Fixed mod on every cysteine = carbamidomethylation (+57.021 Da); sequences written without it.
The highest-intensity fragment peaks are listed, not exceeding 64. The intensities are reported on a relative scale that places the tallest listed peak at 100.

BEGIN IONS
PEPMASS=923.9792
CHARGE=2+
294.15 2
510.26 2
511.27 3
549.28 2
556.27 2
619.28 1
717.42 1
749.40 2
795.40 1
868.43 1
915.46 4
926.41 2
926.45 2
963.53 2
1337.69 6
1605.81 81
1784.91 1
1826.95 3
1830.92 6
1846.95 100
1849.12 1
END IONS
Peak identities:
  510.26 b5
  549.28 y3
  749.40 y5
  915.46 p-NH3 2+
  963.53 y7
  1337.69 y10
  1605.81 y13
  1846.95 p
First choice: IQPGNPNYTLSLK[hydroxyisobutyryl]CR - possible, 40%
Measured neutral mass: 1845.944 Da

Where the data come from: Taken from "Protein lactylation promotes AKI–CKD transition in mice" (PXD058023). Species of origin: Mus musculus. The sample: material: kidney. The peptides result from digestion with trypsin. Data were collected on timsTOF Pro. Charge deconvolution was applied to those fragments whose charge was readable.